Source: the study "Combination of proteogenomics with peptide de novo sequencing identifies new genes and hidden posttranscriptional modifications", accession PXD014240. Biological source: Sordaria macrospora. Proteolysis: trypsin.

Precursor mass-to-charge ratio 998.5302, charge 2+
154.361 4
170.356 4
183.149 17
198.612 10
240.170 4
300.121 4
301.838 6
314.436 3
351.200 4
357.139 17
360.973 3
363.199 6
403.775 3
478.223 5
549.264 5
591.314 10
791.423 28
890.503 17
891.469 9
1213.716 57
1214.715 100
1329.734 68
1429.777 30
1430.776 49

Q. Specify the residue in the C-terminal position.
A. Arginine, symbol R.

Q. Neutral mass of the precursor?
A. 1995.046 Da, from (m/z − 1.00728) × 2.

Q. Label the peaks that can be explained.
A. 363.20 = y(3) +TSR | 478.22 = y(4) +D | 591.31 = y(5) +L | 791.42 = y(7) +TV | 890.50 = y(8) +V | 1213.72 = y(11) +PLL | 1429.78 = y(13) +TD | 300.12 = b(3) +[Acetyl]-AAD | 357.14 = b(4) +G | 549.26 = b(6)-18 | 1430.78 = y(13) 13C

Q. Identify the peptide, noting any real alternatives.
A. [Acetyl]-AADGPITDPLLVTVLDTSR
Confidence: 0.99

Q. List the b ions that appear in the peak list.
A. b3 and b4.

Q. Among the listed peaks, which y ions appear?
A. y3, y4, y5, y7, y8, y11 and y13.